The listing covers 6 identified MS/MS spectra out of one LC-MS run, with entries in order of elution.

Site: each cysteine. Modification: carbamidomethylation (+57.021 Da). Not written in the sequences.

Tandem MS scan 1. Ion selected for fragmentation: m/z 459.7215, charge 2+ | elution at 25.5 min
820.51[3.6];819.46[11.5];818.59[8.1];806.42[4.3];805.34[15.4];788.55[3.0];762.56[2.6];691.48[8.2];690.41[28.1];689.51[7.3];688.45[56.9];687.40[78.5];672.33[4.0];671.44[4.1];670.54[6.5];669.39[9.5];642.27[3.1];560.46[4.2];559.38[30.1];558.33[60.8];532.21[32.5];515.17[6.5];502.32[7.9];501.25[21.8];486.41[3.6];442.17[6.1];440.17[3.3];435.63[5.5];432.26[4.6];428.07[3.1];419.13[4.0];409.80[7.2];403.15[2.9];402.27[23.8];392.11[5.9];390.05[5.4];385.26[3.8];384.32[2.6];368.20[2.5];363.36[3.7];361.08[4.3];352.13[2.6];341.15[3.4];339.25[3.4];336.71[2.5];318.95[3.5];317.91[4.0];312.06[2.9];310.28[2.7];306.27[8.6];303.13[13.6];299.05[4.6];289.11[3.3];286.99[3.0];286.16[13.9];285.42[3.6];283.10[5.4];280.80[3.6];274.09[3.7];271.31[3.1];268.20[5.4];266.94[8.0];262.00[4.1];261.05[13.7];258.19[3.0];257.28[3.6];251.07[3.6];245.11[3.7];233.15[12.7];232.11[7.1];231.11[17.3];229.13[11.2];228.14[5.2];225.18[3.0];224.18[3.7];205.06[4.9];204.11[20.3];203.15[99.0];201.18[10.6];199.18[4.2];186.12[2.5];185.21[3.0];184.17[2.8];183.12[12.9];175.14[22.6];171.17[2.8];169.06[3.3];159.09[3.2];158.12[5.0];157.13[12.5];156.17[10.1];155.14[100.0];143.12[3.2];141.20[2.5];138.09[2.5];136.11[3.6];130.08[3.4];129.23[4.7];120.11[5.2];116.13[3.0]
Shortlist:
  IDGTPEMR (0.90)
Calculated mass: 917.4277 Da; Precursor error: +0.8 ppm; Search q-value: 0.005
Ion assignments:
y1	175.14
y2	306.27
y4	532.21
y6	690.41
y7	805.34
b2	229.13
b3	286.16
y1-H2O	157.13
y2-NH3	289.11
b3-H2O	268.20
a2	201.18
y6 isotope	691.48
y7 isotope	806.42

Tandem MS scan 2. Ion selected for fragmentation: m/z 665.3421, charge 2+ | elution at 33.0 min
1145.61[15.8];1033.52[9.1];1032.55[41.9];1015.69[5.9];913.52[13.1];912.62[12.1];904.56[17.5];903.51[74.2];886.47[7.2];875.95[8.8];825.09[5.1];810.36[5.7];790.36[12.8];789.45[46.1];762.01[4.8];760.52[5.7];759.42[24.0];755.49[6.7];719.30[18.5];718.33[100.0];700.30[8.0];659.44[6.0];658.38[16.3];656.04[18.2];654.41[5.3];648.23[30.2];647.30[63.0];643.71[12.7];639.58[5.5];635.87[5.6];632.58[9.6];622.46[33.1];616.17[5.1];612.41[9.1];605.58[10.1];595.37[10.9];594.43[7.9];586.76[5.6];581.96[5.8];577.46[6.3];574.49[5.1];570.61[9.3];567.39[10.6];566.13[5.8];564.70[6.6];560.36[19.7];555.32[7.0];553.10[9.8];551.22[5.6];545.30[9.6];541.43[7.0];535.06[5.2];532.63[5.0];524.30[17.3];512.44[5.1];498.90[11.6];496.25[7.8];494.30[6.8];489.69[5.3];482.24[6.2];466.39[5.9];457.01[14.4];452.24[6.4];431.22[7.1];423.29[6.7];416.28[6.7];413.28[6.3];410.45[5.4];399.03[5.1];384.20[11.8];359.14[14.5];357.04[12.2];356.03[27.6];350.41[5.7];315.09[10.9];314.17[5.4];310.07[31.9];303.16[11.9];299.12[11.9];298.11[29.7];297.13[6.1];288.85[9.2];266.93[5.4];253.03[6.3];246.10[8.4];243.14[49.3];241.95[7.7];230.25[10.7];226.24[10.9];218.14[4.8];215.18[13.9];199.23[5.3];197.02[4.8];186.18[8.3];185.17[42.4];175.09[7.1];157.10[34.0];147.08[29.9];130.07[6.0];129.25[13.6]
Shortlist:
  ALLENAASEQGAR (0.99)
Calculated mass: 1328.6684 Da; Precursor error: +0.9 ppm; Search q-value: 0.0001; Organism: Methylorubrum extorquens
Ion assignments:
y1	175.09
y2	246.10
y3	303.16
y4	431.22
y5	560.36
y6	647.30
y7	718.33
y8	789.45
y9	903.51
y9++	452.24
y10	1032.55
y11	1145.61
b2	185.17
b5	541.43
b6	612.41
y4-H2O	413.28
y7-H2O	700.30
y9-NH3	886.47
b5-NH3	524.30
b6-H2O	594.43
b6-NH3	595.37
a2	157.10
y6 isotope	648.23
y7 isotope	719.30
y8 isotope	790.36
y9 isotope	904.56
y10 isotope	1033.52

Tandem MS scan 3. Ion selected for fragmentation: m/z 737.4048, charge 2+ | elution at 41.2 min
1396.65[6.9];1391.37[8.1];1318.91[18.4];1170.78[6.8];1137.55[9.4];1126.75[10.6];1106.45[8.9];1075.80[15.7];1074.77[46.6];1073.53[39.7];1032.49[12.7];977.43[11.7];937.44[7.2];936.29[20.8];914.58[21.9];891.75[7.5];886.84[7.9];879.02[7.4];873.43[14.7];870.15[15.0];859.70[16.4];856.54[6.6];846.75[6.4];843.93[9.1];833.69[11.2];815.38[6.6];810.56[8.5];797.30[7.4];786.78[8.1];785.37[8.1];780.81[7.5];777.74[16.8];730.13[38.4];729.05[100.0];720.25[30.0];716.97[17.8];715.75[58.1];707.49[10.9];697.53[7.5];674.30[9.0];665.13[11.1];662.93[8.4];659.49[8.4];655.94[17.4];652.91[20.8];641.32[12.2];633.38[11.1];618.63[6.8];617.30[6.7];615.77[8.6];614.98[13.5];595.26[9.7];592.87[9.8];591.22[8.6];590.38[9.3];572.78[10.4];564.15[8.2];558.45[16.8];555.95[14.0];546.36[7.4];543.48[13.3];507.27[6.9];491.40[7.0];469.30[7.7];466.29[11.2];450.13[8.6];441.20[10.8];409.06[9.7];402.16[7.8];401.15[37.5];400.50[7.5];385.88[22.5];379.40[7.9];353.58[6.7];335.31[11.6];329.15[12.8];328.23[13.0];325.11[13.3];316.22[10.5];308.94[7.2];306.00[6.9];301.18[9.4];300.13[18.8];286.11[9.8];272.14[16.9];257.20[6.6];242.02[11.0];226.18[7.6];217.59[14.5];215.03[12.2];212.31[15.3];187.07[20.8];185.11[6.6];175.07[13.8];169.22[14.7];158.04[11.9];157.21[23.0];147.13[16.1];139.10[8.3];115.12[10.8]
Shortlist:
  REDTIVTTGGLVGR (0.99)
Calculated mass: 1472.7947 Da; Precursor error: +0.2 ppm; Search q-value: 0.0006; Organism: Methylorubrum extorquens
Ion assignments:
y1	175.07
y6	558.45
y7	659.49
y9	859.70
y11	1073.53
b2	286.11
b3	401.15
b7	815.38
y1-H2O	157.21
y12-H2O	1170.78
b6-NH3	697.53
b7-H2O	797.30
b3 isotope	402.16

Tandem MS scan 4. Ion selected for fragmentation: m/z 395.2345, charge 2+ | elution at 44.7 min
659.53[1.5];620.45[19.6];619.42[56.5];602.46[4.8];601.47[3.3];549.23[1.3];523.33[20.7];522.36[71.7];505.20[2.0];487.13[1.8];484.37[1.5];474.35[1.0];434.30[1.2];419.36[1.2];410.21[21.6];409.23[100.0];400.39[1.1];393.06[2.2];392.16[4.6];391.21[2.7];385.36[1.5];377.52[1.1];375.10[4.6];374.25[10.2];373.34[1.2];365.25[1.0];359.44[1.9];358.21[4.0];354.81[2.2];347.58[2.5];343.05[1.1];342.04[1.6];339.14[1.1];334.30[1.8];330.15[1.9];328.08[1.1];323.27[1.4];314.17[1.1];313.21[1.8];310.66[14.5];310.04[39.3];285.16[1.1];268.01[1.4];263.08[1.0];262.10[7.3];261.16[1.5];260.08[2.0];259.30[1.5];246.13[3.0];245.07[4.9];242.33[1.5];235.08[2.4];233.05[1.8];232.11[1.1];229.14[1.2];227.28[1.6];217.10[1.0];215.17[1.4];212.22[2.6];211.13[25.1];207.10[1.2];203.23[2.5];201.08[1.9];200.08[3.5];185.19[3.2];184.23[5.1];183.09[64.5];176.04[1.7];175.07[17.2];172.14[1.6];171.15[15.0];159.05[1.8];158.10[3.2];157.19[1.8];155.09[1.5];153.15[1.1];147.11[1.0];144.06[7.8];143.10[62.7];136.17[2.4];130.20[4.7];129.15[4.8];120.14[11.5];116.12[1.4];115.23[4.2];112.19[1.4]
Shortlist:
  AVPLFSR (0.99)
Calculated mass: 788.4545 Da; Precursor error: -0.0 ppm; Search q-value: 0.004
Ion assignments:
y1	175.07
y2	262.10
y3	409.23
y4	522.36
y5	619.42
y5++	310.04
b2	171.15
y1-NH3	158.10
y2-NH3	245.07
y3-H2O	391.21
y3-NH3	392.16
y4-NH3	505.20
a2	143.10
imm F	120.14
y3 isotope	410.21
y4 isotope	523.33
y5 isotope	620.45

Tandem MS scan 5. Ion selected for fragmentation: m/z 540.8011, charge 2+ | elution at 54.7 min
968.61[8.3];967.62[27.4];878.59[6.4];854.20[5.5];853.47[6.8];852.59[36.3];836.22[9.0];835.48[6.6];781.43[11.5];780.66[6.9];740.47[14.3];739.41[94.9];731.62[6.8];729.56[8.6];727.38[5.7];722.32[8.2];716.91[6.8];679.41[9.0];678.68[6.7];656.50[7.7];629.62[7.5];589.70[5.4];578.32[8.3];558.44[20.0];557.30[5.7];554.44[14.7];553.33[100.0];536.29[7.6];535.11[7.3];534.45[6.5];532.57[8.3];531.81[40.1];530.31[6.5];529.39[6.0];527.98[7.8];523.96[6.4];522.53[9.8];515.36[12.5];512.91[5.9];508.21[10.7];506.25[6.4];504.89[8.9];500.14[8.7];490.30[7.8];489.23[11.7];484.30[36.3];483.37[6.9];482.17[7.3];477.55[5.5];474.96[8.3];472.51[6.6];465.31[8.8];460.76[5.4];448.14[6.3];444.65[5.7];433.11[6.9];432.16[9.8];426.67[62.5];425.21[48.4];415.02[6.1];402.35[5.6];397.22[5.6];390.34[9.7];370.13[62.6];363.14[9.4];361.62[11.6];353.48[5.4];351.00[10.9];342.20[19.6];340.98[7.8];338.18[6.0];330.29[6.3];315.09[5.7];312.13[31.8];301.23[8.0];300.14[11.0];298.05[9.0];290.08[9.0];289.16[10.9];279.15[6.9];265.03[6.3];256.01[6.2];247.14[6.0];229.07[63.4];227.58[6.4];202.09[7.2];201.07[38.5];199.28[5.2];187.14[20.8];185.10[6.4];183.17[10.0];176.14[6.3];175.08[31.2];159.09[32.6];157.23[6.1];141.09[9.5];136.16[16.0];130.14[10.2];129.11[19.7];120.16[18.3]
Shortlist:
  IDLWQLHR (0.99)
Calculated mass: 1079.5876 Da; Precursor error: +0.0 ppm; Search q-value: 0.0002
Ion assignments:
y1	175.08
y2	312.13
y3	425.21
y4	553.33
y5	739.41
y5++	370.13
y6	852.59
y6++	426.67
y7	967.62
y7++	484.30
b2	229.07
b3	342.20
y4-NH3	536.29
y6-NH3	835.48
a2	201.07
precursor-H2O++	531.81
imm W	159.09
y4 isotope	554.44
y5 isotope	740.47
y6 isotope	853.47
y7 isotope	968.61

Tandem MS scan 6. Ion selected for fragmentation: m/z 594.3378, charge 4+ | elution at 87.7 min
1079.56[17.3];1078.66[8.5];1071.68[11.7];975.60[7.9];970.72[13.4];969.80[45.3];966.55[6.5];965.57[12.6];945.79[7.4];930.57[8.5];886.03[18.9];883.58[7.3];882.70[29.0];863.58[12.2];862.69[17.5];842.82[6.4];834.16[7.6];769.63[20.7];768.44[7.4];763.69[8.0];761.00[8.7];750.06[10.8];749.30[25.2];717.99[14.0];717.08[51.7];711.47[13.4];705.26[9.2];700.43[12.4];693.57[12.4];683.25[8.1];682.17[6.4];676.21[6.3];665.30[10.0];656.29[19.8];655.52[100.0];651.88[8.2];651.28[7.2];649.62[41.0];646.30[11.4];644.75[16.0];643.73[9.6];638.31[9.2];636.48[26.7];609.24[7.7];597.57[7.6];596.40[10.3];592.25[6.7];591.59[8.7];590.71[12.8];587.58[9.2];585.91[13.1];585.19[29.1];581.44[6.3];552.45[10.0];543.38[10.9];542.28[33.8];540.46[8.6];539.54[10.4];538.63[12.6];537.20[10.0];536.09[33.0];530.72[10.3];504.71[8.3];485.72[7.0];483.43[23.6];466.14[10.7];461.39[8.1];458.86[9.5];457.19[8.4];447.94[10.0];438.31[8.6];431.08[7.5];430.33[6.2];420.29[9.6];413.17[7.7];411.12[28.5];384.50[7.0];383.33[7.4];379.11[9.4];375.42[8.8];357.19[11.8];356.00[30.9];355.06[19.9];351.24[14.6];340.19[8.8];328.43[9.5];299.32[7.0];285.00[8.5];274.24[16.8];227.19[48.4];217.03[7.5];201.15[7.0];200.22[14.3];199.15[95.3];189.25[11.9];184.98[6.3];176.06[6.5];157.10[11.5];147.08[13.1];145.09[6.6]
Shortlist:
  IIALGHSAVITDLTSNLLMHVR (0.99)
Calculated mass: 2373.3202 Da; Precursor error: +0.8 ppm; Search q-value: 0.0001
Ion assignments:
y2	274.24
y4	542.28
y5	655.52
y5++	328.43
y6	768.44
y7	882.70
y8	969.80
y9++	536.09
y12++	700.43
y20+++	717.08
b2	227.19
b8	763.69
b9	862.69
b10	975.60
b12++	596.40
a2	199.15
a4	383.33
y3 or b4	411.12
y11++ or y18-H2O+++	649.62
y4 isotope	543.38
b9 isotope	863.58
y7 isotope	883.58
y8 isotope	970.72

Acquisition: The sample was taken from Methylorubrum extorquens PA1. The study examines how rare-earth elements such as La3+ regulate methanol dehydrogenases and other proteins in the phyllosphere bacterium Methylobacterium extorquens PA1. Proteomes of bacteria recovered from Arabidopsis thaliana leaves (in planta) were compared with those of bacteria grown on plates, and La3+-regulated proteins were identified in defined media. Digestion enzyme: trypsin. Acquired on Orbitrap Fusion with HCD. Fragments were measured at unit resolution, so match them within 0.5 m/z.